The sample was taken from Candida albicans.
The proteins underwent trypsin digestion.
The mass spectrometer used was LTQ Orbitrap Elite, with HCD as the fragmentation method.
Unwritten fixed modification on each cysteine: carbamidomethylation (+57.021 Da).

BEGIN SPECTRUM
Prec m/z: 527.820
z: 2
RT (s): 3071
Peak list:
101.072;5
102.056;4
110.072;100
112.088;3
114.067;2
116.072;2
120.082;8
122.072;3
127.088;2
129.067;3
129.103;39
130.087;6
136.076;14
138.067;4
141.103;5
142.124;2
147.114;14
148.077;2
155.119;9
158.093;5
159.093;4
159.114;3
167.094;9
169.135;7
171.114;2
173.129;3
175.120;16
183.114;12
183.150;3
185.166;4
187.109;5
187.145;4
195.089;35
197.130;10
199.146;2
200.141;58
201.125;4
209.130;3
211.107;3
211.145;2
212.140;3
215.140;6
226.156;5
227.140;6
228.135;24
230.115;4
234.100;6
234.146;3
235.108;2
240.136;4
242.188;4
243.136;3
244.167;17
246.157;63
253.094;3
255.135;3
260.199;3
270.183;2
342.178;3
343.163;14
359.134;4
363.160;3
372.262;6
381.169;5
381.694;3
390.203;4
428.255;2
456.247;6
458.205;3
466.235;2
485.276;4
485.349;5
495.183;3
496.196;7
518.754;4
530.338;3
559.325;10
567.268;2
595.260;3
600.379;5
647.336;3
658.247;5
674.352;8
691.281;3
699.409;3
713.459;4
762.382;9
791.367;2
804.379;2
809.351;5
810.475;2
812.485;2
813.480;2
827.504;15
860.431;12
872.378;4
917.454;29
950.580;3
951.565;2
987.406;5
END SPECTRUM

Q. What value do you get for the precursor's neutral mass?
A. Multiplying (m/z − 1.00728) by 2 gives a neutral mass of 1053.625 Da.

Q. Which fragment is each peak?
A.
mz,ion
147.114,y1
244.167,y2
372.262,y3
485.349,y4
600.379,y5
713.459,y6
827.504,y7
228.135,b2
342.178,b3
129.103,y1-H2O
130.087,y1-NH3
226.156,y2-H2O
227.140,y2-NH3
810.475,y7-NH3
211.107,b2-NH3
200.141,a2
343.163,int NLD
456.247,int INLD

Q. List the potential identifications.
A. NINLDIKPK - very high
Further peaks fit a co-eluting peptide: HGWDVVDAR, charge 2, m/z 527.76; its peaks: y1 175.120, b2 195.089, y2 246.157, b3 381.169, b4 496.196, y5 559.325, y6 674.352, y7 860.431, y8 917.454